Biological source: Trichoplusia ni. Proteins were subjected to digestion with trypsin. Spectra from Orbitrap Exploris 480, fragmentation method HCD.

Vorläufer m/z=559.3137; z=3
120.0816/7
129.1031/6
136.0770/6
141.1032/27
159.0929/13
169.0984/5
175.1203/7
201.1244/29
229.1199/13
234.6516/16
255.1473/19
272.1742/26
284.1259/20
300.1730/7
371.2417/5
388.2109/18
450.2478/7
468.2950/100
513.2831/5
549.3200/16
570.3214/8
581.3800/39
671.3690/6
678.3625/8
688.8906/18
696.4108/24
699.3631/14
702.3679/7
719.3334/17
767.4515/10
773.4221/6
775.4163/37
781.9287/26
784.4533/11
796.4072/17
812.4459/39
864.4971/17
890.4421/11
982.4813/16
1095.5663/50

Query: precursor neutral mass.
The calculation (m/z − 1.00728) × 3 returns 1674.919 Da.

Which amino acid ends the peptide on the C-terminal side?
Arginine, symbol R.

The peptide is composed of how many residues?
It has 14 residues.

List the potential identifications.
#1 IWNRLEPADLPVPR: 0.99

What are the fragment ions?
internal-PA-CO = 141.1032, imm W = 159.0929, internal-PA = 169.0984, y1 = 175.1203, internal-DL-CO = 201.1244, internal-DL = 229.1199, y4^2 = 234.6516, y2-NH3 = 255.1473, y2 = 272.1742, internal-PAD = 284.1259, b2 = 300.1730, y3 = 371.2417, y4 = 468.2950, internal-NRLE = 513.2831, b4 = 570.3214, y5 = 581.3800, y12^2 = 688.8906, y6 = 696.4108, y7 = 767.4515, y13-NH3^2 = 773.4221, y13^2 = 781.9287, a6 = 784.4533, b6 = 812.4459, y8 = 864.4971, b9 = 1095.5663

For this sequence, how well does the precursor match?
Theoretical m/z 559.3141; mass error -0.8 ppm.